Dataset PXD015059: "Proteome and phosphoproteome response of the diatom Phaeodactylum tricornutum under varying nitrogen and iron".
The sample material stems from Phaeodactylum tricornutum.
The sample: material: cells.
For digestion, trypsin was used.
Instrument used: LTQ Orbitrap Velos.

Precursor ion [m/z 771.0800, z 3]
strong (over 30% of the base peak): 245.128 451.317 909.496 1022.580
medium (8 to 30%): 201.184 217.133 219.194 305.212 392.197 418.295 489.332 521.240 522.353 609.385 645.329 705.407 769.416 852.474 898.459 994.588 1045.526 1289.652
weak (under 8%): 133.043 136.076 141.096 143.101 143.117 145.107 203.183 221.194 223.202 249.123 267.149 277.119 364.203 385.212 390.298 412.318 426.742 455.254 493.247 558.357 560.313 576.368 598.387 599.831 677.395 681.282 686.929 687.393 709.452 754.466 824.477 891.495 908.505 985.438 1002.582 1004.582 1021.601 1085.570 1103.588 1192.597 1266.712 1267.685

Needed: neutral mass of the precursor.
Evaluating 3 × (m/z − 1.00728) gives 2310.218 Da.

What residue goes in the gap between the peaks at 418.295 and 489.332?
Peak-to-peak difference 71.037; matches alanine (A), residue mass 71.037.

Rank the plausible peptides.
(+304.21)-LASEFGIPFFEC(+57.02)SAK(+304.21)
P(correct): 99%
Close rivals: none found

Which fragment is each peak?
ion	m/z
b_6	909.496
b_7	1022.580
int(PF)	245.128
y_1	451.317
y_4	769.416
int(PF-CO)	217.133
y_3	609.385
b_4	705.407
y_8	1289.652
y_5	898.459
y_8^2+	645.329
b_1	418.295
y_6	1045.526
y_2	522.353
b_2	489.332
int(PFF)	392.197
a_7	994.588
int(PFFE)	521.240
b_5	852.474
whole tag	305.212
b_3	576.368
int(EF)	277.119
b_9	1266.712
y_7	1192.597
imm C(cam)	133.043
b_4-H2O	687.393
b_3-H2O	558.357
y_4^2+	385.212
a_5	824.477
int(EF-CO)	249.123
a_1	390.298

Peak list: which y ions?
y1, y2, y3, y4, y5, y6, y7 and y8.

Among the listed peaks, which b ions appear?
b1, b2, b3, b4, b5, b6, b7 and b9.

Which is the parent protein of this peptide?
Ras-related protein Rab-1 (PTTT1_LOCUS31485, A0A8J9SAD2), residues 144 to 158.

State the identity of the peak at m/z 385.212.
m/z 385.212 corresponds to y_4^2+, i.e. the last 4 residues (CSAK), charge 2+.